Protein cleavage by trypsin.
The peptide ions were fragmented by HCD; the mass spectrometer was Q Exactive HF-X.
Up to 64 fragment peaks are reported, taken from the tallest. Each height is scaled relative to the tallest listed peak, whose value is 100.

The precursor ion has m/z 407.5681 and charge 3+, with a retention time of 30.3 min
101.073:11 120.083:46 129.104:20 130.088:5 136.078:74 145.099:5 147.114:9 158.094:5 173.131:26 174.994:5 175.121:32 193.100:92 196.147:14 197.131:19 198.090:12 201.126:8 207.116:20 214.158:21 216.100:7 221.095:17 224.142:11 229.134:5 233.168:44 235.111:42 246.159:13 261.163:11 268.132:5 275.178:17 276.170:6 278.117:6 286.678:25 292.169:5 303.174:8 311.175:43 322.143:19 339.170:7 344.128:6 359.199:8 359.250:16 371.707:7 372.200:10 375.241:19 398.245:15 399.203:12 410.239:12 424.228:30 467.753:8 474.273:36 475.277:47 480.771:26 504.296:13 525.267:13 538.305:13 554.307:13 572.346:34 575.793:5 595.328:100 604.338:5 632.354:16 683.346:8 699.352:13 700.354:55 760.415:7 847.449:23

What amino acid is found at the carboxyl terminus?
Arginine, R.

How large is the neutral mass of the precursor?
1219.682 Da = 3 × (m/z − 1.00728).

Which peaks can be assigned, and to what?
immonium Q = 101.07, immonium F = 120.08, y1-NH3+ = 158.09, y1+ = 175.12, a2+ = 233.17, b2+ = 261.16, y6-H2O++ = 371.71, y6-NH3++ = 372.20, y7++ = 424.23, y8++ = 480.77, y4+ = 504.30, y9++ = 554.31, y5+ = 632.35, y6+ = 760.42, y7+ = 847.45

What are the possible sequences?
IFLSQQSNKR
Confidence: 0.99
Lower-ranked matches: none in contention

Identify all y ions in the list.
y1, y4, y5, y6, y7, y8 and y9.

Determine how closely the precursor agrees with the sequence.
Using the theoretical m/z of 407.5630, one obtains an error of +12.4 ppm.

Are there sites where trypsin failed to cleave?
Missed after K9; count 1.